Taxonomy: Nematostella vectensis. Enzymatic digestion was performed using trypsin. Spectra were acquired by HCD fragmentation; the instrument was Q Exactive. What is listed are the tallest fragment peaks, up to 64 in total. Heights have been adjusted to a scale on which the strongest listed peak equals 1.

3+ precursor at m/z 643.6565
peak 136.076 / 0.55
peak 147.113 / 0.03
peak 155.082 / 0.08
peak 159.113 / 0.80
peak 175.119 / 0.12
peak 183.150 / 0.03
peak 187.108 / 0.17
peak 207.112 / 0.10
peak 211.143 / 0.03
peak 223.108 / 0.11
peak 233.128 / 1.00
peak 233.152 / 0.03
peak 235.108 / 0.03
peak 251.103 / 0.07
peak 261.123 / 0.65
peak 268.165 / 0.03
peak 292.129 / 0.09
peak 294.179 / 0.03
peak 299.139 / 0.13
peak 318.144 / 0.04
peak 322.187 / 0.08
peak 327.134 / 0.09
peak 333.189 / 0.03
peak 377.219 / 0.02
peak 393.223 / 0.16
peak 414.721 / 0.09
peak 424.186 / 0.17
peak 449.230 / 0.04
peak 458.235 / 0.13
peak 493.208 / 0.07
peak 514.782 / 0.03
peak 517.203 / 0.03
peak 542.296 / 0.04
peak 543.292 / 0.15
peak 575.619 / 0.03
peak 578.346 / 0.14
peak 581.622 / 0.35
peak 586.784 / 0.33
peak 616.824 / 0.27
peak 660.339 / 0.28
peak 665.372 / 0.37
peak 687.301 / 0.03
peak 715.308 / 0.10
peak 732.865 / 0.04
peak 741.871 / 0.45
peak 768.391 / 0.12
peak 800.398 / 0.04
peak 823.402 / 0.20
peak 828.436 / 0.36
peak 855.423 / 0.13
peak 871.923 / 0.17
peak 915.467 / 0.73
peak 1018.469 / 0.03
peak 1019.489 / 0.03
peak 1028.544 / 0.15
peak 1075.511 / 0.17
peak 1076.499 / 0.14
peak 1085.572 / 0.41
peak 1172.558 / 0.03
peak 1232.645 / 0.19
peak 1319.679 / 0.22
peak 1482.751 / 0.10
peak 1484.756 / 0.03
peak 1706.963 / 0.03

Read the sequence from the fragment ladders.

The neutral mass calculated from the precursor m/z 643.6565 and charge 3+ is 1927.948 Da.

Here is the y series, read from the C-terminus and starting from water plus a proton (19.018):
y1 175.119: +156.101 = R
y2 322.187: +147.068 = F
y3 393.223: +71.036 = A
y4 578.346: +185.123 = K(+57.02)
y5 665.372: +87.026 = S
y6 828.436: +163.064 = Y
y7 915.467: +87.031 = S
y8 1028.544: +113.077 = L/I
y9 1085.572: +57.028 = G
y10 1232.645: +147.073 = F
y11 1319.679: +87.034 = S
y12 1482.751: +163.072 = Y
Remaining mass between the last y ion and MH+: 446.20 = a gap of unknown composition

Putting the steps together: (446.20 Da)YSFGLSYSK[+57.0215]AFR. This is not a full sequence. L stands for leucine or isoleucine, which have the same mass.

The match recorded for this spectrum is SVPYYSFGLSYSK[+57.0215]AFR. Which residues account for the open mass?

446.20 Da is SVPY, whose residues add up to 446.217.
Whole peptide: calculated 1927.947 Da, measured 1927.948.

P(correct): 0.90
Interpreted peaks: imm Y = 136.076, a2 = 159.113, y1 = 175.119, b2 = 187.108, internal-SF-CO = 207.112, internal-YS-CO = 223.108, internal-PY-CO = 233.128, internal-SF = 235.108, internal-YS = 251.103, internal-PY = 261.123, internal-SFG = 292.129, internal-YY-CO = 299.139, y2 = 322.187, internal-YY = 327.134, y5 2+ = 333.189, y3 = 393.223, y6 2+ = 414.721, internal-PYY = 424.186, y7-H2O 2+ = 449.230, y7 2+ = 458.235, y8 2+ = 514.782, y9 2+ = 543.292, y4 = 578.346, y14 3+ = 581.622, y10 2+ = 616.824, y11 2+ = 660.339, y5 = 665.372, internal-PYYSFG = 715.308, y12-H2O 2+ = 732.865, y12 2+ = 741.871, y13 2+ = 823.402, y6 = 828.436, y14 2+ = 871.923, y7 = 915.467, y8 = 1028.544, y9 = 1085.572, y10 = 1232.645, y11 = 1319.679, y12 = 1482.751